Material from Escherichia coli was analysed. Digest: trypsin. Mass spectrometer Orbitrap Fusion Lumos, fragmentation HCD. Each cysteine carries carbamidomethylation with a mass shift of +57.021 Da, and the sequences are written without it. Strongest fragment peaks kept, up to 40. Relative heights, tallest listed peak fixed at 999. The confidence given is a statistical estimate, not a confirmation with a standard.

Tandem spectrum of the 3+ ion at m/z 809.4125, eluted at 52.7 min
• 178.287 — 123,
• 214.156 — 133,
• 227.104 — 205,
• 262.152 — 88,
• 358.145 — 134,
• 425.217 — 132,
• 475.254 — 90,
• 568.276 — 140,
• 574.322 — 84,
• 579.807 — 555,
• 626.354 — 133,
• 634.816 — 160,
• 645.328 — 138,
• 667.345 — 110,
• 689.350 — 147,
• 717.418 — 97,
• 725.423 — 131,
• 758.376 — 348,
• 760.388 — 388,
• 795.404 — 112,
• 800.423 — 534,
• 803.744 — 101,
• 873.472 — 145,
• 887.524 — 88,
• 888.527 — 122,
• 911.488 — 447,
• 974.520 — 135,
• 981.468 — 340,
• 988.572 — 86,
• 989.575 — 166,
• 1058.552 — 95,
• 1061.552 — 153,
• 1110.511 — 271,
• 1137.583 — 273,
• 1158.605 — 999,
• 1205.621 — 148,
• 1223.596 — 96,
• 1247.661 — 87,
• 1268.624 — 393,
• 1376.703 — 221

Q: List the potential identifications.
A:
1. SEKPAIVGEPEMPSTIADVAQEK | near certain, 99%

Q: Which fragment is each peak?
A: internal EP = 227.104 | internal PEM = 358.145 | y4 = 475.254 | y5 = 574.322 | y11++ = 579.807 | b6 = 626.354 | b12++ = 634.816 | y12++ = 645.328 | y6 = 689.350 | b7 = 725.423 | y14++ = 758.376 | y7 = 760.388 | precursor-NH3+++ = 803.744 | y8 = 873.472 | b9 = 911.488 | y9 = 974.520 | y10 = 1061.552 | b11 = 1137.583 | y11 = 1158.605 | b12 = 1268.624

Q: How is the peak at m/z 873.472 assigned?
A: m/z 873.472 represents y8, namely the last 8 residues (IADVAQEK), charge 1+.

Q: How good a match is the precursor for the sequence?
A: By calculation the m/z is 809.4088, which means an error of +4.5 ppm.